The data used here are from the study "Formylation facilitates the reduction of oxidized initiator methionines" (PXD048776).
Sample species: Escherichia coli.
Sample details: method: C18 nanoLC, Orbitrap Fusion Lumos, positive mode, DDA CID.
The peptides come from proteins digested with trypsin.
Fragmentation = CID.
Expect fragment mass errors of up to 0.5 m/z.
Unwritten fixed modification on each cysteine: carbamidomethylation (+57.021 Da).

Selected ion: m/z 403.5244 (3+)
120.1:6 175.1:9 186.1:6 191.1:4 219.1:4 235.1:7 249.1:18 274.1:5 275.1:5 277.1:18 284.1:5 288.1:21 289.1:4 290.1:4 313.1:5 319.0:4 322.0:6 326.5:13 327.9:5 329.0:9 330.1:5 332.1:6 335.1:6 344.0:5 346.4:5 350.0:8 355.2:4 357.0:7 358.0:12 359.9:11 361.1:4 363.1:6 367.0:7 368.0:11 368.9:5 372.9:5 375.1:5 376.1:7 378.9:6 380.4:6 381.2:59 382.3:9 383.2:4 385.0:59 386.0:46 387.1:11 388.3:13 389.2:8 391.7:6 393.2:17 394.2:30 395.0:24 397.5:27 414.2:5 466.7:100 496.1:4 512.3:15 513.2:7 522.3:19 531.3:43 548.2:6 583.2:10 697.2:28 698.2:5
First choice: FEYWAMPHK
Conf.: 99%
Modified residues: none
Molecular formula: C59H77N13O13S
Mass error: +2.4 ppm
Share of listed intensity explained: 50%
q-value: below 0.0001
Protein match: Protein/nucleic acid deglycase 1 (hchA, P31658)
Organism: Escherichia coli
Neutral mass: 1207.551 Da
Identified fragments: 284.1 y2 | 381.2 y3 | 512.3 y4 | 583.2 y5 | 385.0 y6(2+) | 466.7 y7(2+) | 531.3 y8(2+) | 277.1 b2 | 697.2 b5 | 522.3 y8-H2O(2+) | 249.1 a2 | 397.5 p-H2O(3+) | 382.3 y3 isotope | 513.2 y4 isotope | 698.2 b5 isotope